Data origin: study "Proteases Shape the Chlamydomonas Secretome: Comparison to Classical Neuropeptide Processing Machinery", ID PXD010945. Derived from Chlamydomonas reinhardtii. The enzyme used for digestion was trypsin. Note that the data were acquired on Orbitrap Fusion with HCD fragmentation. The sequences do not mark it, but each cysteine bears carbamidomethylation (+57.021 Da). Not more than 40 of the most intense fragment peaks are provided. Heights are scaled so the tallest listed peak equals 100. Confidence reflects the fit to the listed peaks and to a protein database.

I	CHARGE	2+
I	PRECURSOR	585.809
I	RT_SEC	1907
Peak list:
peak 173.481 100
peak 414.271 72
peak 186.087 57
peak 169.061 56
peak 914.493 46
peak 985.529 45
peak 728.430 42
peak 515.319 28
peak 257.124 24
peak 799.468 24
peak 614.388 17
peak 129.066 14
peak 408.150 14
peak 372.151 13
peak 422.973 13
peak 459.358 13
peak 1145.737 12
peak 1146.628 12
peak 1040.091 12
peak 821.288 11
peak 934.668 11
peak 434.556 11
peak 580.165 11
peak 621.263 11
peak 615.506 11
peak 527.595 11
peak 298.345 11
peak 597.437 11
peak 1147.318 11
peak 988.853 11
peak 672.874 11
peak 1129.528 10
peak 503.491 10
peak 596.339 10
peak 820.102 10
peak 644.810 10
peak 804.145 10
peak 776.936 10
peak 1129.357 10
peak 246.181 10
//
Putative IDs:
#1 GQADANVTPAVK - secure, 99%
Mods: none; Elemental formula: C49H83N15O18; Matched intensity: 52%; From protein: Inositol polyphosphate multikinase (CHLRE_12g555450v5, A8IYR0); Taxon: Chlamydomonas reinhardtii
Assigned peaks: 169.061 b2-NH3, 186.087 b2, 246.181 y2, 257.124 b3, 372.151 b4, 414.271 y4, 515.319 y5, 614.388 y6, 728.430 y7, 799.468 y8, 914.493 y9, 985.529 y10